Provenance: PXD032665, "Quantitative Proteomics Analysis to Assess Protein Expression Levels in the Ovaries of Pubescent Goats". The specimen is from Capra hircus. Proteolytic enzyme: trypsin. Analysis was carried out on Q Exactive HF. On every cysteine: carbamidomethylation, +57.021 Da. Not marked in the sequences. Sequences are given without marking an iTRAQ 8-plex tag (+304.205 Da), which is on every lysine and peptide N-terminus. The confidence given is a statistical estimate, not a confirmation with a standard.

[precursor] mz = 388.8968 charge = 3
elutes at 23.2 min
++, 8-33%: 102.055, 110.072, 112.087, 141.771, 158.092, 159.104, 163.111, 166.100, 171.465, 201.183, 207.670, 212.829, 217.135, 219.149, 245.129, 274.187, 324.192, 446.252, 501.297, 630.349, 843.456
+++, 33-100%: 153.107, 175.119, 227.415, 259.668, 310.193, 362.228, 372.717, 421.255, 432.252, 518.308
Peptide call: GREPFVR
Estimated confidence: very high, 99%
Calculated monoisotopic mass: 1163.6718 Da; Precursor mass error: -2.8 ppm; Share of listed intensity explained: 51%; Backbone bonds with an ion: 5 of 6; Observed mass: 1163.669 Da; Residues the ladder does not order: G1-R2
Annotated peaks: Imm-E 102.055, Imm-R-NH3 112.087, y1-NH3 158.092, y1 175.119, int. PF-CO 217.135, int. PF 245.129, b2^2+ 259.668, y2 274.187, b3^2+ 324.192, b4^2+ 372.717, y3 421.255, b5^2+ 446.252, y4 518.308, b3-NH3 630.349